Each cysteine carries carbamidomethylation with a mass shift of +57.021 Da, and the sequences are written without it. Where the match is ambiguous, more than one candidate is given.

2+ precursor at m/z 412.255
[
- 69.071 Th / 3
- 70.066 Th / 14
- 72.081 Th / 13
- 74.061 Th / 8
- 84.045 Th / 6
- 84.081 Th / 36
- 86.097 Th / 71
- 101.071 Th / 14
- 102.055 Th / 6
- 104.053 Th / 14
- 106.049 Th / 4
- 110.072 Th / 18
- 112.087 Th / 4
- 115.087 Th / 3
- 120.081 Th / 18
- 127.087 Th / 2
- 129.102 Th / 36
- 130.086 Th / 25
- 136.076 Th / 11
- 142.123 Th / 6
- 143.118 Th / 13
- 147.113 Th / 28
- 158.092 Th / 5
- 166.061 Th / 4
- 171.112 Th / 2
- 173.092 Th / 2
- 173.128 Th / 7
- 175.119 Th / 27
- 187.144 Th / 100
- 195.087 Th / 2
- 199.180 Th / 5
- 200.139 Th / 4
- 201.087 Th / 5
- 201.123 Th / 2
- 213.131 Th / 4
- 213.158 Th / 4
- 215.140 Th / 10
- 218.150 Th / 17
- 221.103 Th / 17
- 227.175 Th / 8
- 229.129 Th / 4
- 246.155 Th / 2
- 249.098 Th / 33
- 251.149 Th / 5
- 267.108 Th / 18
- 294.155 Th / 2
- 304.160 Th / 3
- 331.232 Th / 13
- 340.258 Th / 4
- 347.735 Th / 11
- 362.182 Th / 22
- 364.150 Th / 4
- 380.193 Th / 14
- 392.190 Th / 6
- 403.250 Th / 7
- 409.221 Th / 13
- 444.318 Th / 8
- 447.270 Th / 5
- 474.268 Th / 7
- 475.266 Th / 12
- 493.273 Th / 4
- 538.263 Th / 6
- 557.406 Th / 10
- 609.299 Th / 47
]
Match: EHLILAK
Certainty: 99%
Formula: C38H66N10O10
Calculated monoisotopic mass: 822.4963 Da
Backbone bonds with an ion: 6 of 6
Residues the ladder does not order: none
Explained peaks: 147.11 -> y1+, 218.15 -> y2+, 331.23 -> y3+, 444.32 -> y4+, 557.41 -> y5+, 347.74 -> y6++, 267.11 -> b2+, 380.19 -> b3+, 493.27 -> b4+, 129.10 -> y1-H2O+, 130.09 -> y1-NH3+, 200.14 -> y2-H2O+, 201.12 -> y2-NH3+, 249.10 -> b2-H2O+, 362.18 -> b3-H2O+, 475.27 -> b4-H2O+, 102.06 -> a1+, 403.25 -> p-H2O++, 340.26 -> LIL internal, 84.05 -> Imm-E-H2O, 84.08 -> Imm-K-NH3, 86.10 -> Imm-L/I, 110.07 -> Imm-H

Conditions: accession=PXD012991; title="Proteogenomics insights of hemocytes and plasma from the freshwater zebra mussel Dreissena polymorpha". This one is from Dreissena polymorpha. The digestion used trypsin. Recorded on Q Exactive.